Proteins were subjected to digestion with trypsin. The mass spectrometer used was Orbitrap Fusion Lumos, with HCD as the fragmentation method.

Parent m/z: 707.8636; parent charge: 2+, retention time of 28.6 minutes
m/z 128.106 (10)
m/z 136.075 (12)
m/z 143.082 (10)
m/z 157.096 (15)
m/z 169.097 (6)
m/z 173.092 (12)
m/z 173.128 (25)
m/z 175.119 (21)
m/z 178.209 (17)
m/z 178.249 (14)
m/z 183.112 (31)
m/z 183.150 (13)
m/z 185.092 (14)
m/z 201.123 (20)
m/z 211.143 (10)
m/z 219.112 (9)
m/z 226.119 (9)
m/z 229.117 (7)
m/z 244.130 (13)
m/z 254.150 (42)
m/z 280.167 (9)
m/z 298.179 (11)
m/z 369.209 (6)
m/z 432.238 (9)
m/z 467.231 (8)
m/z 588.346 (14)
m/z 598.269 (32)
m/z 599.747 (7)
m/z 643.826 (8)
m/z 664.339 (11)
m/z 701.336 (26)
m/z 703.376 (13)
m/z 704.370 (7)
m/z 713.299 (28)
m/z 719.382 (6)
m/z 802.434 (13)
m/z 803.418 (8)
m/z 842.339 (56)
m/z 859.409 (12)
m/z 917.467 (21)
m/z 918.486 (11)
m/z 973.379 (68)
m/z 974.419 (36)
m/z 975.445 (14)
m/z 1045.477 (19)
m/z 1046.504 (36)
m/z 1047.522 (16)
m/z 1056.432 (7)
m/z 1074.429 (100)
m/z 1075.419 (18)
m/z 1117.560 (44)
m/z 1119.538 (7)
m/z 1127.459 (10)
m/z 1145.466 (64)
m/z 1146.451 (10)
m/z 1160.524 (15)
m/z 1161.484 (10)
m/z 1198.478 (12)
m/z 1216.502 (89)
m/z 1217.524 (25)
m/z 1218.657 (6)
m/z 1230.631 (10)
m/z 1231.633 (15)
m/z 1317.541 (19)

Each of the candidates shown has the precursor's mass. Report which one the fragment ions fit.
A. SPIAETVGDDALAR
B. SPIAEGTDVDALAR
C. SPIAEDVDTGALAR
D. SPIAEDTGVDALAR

C; SPIAEDVDTGALAR. Matched b and y fragment ions: 9 for A, 9 for B, 12 for C and 10 for D.

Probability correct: 99%
Explained peaks:
- 1117.560: y11
- 1046.504: y10
- 917.467: y9
- 175.119: y1
- 1231.633: y12 13C
- 157.096: a2
- 185.092: b2
- 588.346: y6
- 802.434: y8
- 703.376: y7
- 664.339: y13²⁺
- 298.179: b3
- 1230.631: y12
- 280.167: b3-H2O
- 369.209: b4